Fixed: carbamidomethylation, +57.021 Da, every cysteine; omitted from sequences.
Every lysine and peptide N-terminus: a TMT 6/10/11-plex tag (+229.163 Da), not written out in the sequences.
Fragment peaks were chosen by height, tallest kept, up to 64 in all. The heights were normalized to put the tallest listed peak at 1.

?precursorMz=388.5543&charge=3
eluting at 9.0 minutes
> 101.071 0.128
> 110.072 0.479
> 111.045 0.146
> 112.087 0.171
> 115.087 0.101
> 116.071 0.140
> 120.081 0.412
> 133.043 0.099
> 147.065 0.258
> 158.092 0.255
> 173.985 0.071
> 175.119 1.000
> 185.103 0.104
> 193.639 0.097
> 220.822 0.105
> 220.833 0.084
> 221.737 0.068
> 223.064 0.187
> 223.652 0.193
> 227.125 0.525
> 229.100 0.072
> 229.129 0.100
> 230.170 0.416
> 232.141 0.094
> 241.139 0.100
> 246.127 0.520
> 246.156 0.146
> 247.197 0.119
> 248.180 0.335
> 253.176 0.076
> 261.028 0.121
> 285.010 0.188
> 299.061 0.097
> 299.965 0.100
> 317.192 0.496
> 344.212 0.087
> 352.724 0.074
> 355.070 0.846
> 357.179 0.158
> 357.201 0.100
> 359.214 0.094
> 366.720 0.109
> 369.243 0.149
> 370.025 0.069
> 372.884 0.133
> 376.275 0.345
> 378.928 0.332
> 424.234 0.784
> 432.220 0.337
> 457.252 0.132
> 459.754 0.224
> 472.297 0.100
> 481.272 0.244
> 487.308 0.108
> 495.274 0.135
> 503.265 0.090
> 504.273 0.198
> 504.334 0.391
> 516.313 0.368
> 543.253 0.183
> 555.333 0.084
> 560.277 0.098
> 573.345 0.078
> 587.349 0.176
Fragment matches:
mz,ion
175.119,y1
246.156,y2
317.192,y3
432.220,y4
560.277,y5
193.639,b1 2+
366.720,b4 2+
424.234,b5 2+
459.754,b6 2+
495.274,b7 2+
158.092,y1-NH3
229.129,y2-NH3
543.253,y5-NH3
516.313,b2-NH3
587.349,b3-NH3
101.071,immonium Q
112.087,immonium R-NH3
120.081,immonium F
230.170,intact tag
Top hit: RFAQDAAR
Est. probability: 0.99
Runners-up: none
Mods: only the fixed ones
Molecular formula: C47[13C]4H83N16[15N]O14
Error: +0.1 ppm
Matched intensity: 41%
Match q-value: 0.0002
From protein: Tryptophan synthase alpha chain (trpA, A0ABX6NH40)
Protein's organism: Oceanidesulfovibrio marinus
Neutral mass: 1162.641 Da
Order not shown by the fragments: F2-A3

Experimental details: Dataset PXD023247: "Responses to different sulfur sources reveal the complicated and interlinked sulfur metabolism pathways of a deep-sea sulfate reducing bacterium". Sample species: Oceanidesulfovibrio marinus. Recorded for this sample: run type: fraction series; strain: CS1; material: cells. Digestion: trypsin. Instrument: Q Exactive Plus; fragmentation: HCD.